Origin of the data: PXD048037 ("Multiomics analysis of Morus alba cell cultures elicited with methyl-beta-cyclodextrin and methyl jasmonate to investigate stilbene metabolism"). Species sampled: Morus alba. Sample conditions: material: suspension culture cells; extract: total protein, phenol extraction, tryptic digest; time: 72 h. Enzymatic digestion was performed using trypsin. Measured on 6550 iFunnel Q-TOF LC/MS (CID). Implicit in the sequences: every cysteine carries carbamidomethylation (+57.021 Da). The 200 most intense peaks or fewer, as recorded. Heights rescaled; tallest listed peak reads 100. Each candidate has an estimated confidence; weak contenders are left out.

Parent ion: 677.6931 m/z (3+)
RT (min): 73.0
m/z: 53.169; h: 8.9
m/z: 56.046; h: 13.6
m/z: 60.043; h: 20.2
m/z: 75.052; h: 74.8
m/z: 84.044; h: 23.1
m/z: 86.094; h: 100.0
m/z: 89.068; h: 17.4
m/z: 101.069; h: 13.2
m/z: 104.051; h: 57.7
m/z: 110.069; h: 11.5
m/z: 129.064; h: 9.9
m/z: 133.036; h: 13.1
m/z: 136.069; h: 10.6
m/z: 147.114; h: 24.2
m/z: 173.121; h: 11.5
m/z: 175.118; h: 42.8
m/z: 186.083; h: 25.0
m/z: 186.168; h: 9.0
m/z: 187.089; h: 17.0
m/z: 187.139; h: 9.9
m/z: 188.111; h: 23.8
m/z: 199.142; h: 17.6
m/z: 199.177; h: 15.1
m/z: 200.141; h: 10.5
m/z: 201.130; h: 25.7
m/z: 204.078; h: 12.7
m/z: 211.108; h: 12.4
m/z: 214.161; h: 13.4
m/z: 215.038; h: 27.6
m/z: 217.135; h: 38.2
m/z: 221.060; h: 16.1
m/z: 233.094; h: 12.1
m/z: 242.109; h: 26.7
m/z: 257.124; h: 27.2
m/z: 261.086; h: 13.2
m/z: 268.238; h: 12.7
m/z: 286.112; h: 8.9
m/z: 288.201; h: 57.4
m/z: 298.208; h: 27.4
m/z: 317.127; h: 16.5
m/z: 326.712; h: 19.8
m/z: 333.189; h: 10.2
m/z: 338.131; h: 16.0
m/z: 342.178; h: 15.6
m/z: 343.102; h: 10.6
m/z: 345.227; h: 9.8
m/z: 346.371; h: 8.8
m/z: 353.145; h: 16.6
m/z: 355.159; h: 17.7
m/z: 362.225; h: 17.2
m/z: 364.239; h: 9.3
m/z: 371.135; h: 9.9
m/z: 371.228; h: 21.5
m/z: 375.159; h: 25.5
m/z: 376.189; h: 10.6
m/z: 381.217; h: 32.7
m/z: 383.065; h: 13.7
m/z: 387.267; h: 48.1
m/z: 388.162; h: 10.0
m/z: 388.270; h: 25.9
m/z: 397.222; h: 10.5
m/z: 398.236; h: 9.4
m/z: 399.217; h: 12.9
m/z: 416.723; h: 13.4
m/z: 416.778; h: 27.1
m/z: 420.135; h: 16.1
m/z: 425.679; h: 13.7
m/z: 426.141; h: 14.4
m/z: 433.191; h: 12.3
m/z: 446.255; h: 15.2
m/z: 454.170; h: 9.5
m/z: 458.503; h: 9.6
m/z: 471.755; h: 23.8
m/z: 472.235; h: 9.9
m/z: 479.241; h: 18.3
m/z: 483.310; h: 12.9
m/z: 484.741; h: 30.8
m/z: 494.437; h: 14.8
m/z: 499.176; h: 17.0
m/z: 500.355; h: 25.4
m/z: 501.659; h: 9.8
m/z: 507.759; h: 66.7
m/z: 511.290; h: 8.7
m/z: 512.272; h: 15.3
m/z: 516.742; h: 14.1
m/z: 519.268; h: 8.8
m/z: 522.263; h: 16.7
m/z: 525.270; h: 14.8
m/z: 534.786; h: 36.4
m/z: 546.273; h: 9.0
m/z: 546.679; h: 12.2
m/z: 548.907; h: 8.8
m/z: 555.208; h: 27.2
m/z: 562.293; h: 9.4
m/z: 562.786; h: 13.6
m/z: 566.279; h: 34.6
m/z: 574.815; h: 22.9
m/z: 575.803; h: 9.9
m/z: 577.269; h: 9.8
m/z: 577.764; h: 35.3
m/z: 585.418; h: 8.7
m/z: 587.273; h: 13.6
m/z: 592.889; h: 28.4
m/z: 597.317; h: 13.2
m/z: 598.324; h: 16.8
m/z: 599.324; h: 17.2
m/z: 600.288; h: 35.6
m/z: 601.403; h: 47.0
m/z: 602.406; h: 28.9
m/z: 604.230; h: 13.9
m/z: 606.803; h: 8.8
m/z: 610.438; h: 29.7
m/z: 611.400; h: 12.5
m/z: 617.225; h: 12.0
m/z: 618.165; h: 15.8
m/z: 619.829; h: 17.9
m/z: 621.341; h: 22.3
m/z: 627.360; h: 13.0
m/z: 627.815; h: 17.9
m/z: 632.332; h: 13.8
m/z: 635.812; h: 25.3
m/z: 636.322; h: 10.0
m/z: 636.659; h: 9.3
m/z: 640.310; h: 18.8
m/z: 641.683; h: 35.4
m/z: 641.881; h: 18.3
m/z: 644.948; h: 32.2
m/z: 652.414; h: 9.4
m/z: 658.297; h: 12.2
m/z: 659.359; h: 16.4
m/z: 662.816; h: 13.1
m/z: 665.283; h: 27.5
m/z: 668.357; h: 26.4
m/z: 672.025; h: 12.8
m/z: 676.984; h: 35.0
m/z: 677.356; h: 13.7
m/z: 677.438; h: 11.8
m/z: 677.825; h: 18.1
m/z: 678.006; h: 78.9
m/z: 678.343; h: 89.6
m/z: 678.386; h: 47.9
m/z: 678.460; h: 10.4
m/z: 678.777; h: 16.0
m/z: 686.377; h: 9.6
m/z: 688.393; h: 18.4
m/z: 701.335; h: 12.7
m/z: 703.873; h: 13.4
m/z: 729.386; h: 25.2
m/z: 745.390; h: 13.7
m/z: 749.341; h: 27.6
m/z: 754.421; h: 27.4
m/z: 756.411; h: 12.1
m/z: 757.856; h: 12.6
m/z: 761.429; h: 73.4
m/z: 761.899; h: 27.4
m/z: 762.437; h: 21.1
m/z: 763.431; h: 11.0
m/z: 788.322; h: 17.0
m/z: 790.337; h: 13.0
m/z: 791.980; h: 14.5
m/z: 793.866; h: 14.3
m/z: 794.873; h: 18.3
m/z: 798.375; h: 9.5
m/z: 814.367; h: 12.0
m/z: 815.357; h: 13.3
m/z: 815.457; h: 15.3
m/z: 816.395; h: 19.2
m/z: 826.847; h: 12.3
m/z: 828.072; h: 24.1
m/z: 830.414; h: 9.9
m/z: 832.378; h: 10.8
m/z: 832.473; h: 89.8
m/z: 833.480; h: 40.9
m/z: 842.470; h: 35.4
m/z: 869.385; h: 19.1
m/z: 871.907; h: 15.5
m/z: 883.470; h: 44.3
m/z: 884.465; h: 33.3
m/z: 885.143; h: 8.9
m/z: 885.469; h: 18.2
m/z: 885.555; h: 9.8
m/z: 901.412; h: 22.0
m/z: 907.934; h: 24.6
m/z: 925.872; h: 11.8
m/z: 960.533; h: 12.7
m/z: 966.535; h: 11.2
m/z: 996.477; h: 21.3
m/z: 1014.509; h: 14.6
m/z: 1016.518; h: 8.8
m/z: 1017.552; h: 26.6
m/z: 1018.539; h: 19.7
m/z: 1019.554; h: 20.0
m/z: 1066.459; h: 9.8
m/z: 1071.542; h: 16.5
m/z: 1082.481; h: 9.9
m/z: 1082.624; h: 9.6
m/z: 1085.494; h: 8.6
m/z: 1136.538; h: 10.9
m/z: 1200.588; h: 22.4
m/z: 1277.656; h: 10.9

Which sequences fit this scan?
LIHFSGVEMGQACTIVLR
Reliability: very high

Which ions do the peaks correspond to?
86.094 -> imm. L/I, 832.473 -> y7, 761.429 -> y6, 507.759 -> b9²⁺, 104.051 -> imm. M, 288.201 -> y2, 387.267 -> y3, 601.403 -> y5, 883.470 -> b8, 175.118 -> y1, 833.480 -> y7 13C, 600.288 -> b11²⁺, 566.279 -> y10-NH3²⁺, 381.217 -> y6²⁺, 602.406 -> y5 13C, 754.421 -> b7, 257.124 -> int(GQA), 1017.552 -> y9, 388.270 -> y3 13C, 500.355 -> y4, 635.812 -> b12²⁺, 471.755 -> y8-H2O²⁺, 84.044 -> imm. E-H2O, 996.477 -> b9-H2O, 762.437 -> y6 13C, 598.324 -> b5, 317.127 -> int(MGQ), 1071.542 -> b10, 815.457 -> y7-NH3, 199.177 -> a2, 1014.509 -> b9, 960.533 -> y8, 814.367 -> b15-NH3²⁺, 110.069 -> imm. H, 388.162 -> int(MGQA), 364.239 -> b3

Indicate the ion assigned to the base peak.
m/z 86.094 is labelled imm. L/I, which refers to the immonium ion of leucine or isoleucine.

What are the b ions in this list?
b3, b5, b7, b8, b9, b10, b11 and b12.

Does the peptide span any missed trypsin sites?
The peptide contains none.

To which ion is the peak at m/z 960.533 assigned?
The signal at m/z 960.533 corresponds to y8, namely the last 8 residues (QACTIVLR), charge 1+.